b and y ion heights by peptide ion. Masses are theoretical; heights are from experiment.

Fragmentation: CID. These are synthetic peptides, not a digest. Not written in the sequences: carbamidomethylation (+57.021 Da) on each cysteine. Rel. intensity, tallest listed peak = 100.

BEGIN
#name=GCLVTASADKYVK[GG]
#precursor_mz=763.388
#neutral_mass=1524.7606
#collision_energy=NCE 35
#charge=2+
Peak m/z,Int. (%),label
218.059,1,b_2
261.156,42,y_1
331.143,16,b_3
360.224,17,y_2
430.212,9,b_4
523.287,11,y_3
531.260,7,b_5
548.785,1,y_9^2+
583.779,13,b_11^2+
598.320,3,y_10^2+
602.297,11,b_6
633.313,2,b_12^2+
651.382,13,y_4
654.862,6,y_11^2+
689.329,6,b_7
734.877,15,y_12^2+
837.446,21,y_6
875.393,5,b_9
924.479,48,y_7
995.516,29,y_8
1003.488,6,b_10
1096.563,53,y_9
1166.551,23,b_11
1195.632,12,y_10
1265.620,100,b_12
1308.716,2,y_11
END

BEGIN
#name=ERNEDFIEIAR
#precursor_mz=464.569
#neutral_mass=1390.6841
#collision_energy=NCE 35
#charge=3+
Peak m/z,Int. (%),label
175.119,5,y_1
244.645,7,y_4^2+
246.156,8,y_2
301.187,25,y_5^2+
322.635,2,b_5^2+
359.240,30,y_3
374.721,8,y_6^2+
396.170,13,b_6^2+
400.194,2,b_3
432.235,1,y_7^2+
452.712,72,b_7^2+
488.283,100,y_4
517.233,31,b_8^2+
529.237,1,b_4
573.775,8,b_9^2+
601.367,17,y_5
609.293,3,b_10^2+
644.263,6,b_5
748.435,1,y_6
791.332,25,b_6
904.416,5,b_7
1033.458,1,b_8
END

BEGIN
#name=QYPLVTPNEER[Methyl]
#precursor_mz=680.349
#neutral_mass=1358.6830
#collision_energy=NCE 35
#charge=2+
Peak m/z,Int. (%),label
292.129,14,b_2
318.177,3,y_2
389.182,1,b_3
486.261,4,y_8^2+
502.266,3,b_4
534.788,79,y_9^2+
601.334,17,b_5
616.320,5,y_10^2+
658.315,43,y_5
702.382,5,b_6
759.363,100,y_6
858.432,16,y_7
971.516,2,y_8
1042.520,1,b_9
1068.568,64,y_9
END

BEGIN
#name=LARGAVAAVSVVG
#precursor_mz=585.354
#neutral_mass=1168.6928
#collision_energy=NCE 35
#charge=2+
Peak m/z,Int. (%),label
175.108,2,y_2
361.208,4,y_4
405.253,3,b_9^2+
448.769,7,b_10^2+
460.277,2,y_5
469.288,1,b_5
498.303,51,b_11^2+
528.812,3,y_12^2+
531.314,1,y_6
547.838,100,b_12^2+
568.357,4,b_6
639.394,2,b_7
710.431,4,b_8
809.499,12,b_9
896.531,4,b_10
995.600,18,b_11
END

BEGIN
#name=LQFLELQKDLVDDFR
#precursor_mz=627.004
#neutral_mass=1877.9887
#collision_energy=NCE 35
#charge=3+
Peak m/z,Int. (%),label
242.150,5,b_2
322.187,14,y_2
326.158,2,y_5^2+
382.701,5,y_6^2+
389.218,2,b_3
437.214,17,y_3
440.214,5,y_7^2+
500.795,15,b_8^2+
502.302,3,b_4
504.261,10,y_8^2+
552.241,94,y_4
558.308,32,b_9^2+
614.850,34,b_10^2+
631.345,6,b_5
651.310,100,y_5
664.385,21,b_11^2+
721.898,10,b_12^2+
744.429,2,b_6
745.896,2,y_12^2+
764.394,13,y_6
779.412,10,b_13^2+
852.946,3,b_14^2+
872.488,12,b_7
879.421,28,y_7
1000.583,5,b_8
1007.516,3,y_8
1115.609,7,b_9
1228.694,2,b_10
END

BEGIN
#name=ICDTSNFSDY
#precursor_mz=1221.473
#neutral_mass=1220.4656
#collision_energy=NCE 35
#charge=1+
Peak m/z,Int. (%),label
384.140,2,y_3
490.197,5,b_4
531.209,5,y_4
577.229,3,b_5
645.251,5,y_5
691.272,12,b_6
732.284,7,y_6
833.331,7,y_7
838.340,39,b_7
925.372,19,b_8
948.358,7,y_8
1040.399,100,b_9
1108.389,3,y_9
END

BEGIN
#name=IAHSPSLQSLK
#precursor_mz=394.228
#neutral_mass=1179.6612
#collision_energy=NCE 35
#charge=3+
Peak m/z,Int. (%),label
130.602,3,y_2^2+
147.113,7,y_1
185.128,4,b_2
205.113,2,b_4^2+
238.147,10,y_4^2+
253.640,5,b_5^2+
260.197,5,y_2
294.689,15,y_5^2+
297.156,21,b_6^2+
322.187,10,b_3
347.229,51,y_3
353.698,19,b_7^2+
386.732,10,y_7^2+
409.219,22,b_4
417.727,14,b_8^2+
430.248,8,y_8^2+
461.243,4,b_9^2+
475.287,100,y_4
498.777,12,y_9^2+
506.272,1,b_5
517.785,5,b_10^2+
534.296,96,y_10^2+
588.372,34,y_5
593.304,52,b_6
675.404,7,y_6
706.388,8,b_7
772.456,4,y_7
859.488,3,y_8
END